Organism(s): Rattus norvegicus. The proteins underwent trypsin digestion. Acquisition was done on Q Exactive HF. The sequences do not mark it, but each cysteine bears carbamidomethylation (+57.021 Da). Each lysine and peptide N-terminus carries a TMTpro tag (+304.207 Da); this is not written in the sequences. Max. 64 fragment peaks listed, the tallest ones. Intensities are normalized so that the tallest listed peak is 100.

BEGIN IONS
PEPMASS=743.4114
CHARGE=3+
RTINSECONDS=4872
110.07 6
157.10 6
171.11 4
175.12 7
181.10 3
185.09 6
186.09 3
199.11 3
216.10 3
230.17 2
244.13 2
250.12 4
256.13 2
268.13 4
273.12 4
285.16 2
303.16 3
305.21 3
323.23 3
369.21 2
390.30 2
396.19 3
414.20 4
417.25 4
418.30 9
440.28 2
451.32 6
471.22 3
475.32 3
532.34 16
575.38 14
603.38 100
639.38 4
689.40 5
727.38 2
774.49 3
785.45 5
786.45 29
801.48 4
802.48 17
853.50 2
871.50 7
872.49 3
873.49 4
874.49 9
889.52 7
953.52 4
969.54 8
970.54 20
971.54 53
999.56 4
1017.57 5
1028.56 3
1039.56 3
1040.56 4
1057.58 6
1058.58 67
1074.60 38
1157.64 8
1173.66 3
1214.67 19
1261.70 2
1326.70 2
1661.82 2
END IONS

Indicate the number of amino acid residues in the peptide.
Residue count: 20.

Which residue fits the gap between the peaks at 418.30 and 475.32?
The match is glycine (G): gap 57.02, residue mass 57.02.

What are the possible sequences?
LGGAPTSQGVSPSPSAILER, very strong, 99%

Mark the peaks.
{"y1": 175.12, "y3": 417.25, "y7": 785.45, "y9": 969.54, "b1": 418.30, "b2": 475.32, "b3": 532.34, "b4": 603.38, "b6": 801.48, "a1": 390.30, "a4": 575.38, "int. GGA": 186.09, "int. GVS": 244.13, "int. PSA": 256.13, "int. SQG": 273.12, "int. QGV": 285.16, "int. PSAI": 369.21, "int. PTSQ": 414.20, "int. PTSQG": 471.22, "cleaved tag": 305.21}

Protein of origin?
SRC kinase signaling inhibitor 1 (Srcin1, Q9QXY2), residues 387 to 406 (shared; other genes: 1).

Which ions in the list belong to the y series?
y1, y3, y7 and y9.

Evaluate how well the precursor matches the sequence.
Error in ppm: -0.4 (calculated m/z 743.4117).